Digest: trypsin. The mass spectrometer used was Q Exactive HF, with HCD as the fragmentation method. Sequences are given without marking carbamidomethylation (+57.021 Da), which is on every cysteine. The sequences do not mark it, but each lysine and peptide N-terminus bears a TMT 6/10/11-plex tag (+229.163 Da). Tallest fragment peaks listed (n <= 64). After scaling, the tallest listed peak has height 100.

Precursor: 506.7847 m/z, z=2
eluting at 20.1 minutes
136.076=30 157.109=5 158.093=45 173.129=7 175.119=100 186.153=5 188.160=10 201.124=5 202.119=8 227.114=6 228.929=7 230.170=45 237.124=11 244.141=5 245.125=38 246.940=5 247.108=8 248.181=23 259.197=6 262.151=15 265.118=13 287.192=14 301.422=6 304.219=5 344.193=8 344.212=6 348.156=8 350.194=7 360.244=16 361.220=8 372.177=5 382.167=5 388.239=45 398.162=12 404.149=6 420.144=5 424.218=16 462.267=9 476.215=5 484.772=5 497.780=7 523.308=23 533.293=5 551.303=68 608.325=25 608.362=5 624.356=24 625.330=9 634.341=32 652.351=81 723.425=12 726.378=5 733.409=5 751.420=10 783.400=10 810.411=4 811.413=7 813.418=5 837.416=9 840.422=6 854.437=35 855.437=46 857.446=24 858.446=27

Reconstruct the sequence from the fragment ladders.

The neutral mass calculated from the precursor m/z 506.7847 and charge 2+ is 1011.555 Da.

Beginning at water plus a proton (19.018), read the y ions from the C-terminus:
y1 175.119: +156.101 = R
y2 262.151: +87.032 = S
y3 361.220: +99.069 = V
y4 462.267: +101.047 = T
y5 625.330: +163.063 = Y
y6 726.378: +101.048 = T
MH+ exceeds the last y ion by 286.18, corresponding to G with the terminal +229.16

Stepping through the b ions from the N-terminus, beginning from a proton (1.007):
b1 287.192: +286.185 = G with the terminal +229.16
b2 388.239: +101.047 = T
b3 551.303: +163.064 = Y
b4 652.351: +101.048 = T
b5 751.420: +99.069 = V
Spacing between the final b ion and MH+ minus water: 243.13 = a gap consistent with R + S

Spectrum assigned to GTYTVSR (calc. 1011.555 Da).

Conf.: 99%
Fragment ions: 136.076 (immonium Y), 157.109 (y1-H2O), 158.093 (y1-NH3), 173.129 (internal-TV-CO), 175.119 (y1), 201.124 (internal-TV), 230.170 (cleaved tag), 237.124 (internal-TY-CO), 244.141 (y2-H2O), 245.125 (y2-NH3), 247.108 (internal-TY-H2O), 259.197 (a1), 262.151 (y2), 265.118 (internal-TY), 287.192 (b1), 344.193 (y3-NH3), 360.244 (a2), 361.220 (y3), 388.239 (b2), 462.267 (y4), 497.780 (p-H2O^2), 523.308 (a3), 533.293 (b3-H2O), 551.303 (b3), 624.356 (a4), 625.330 (y5), 634.341 (b4-H2O), 652.351 (b4), 723.425 (a5), 726.378 (y6), 733.409 (b5-H2O), 751.420 (b5)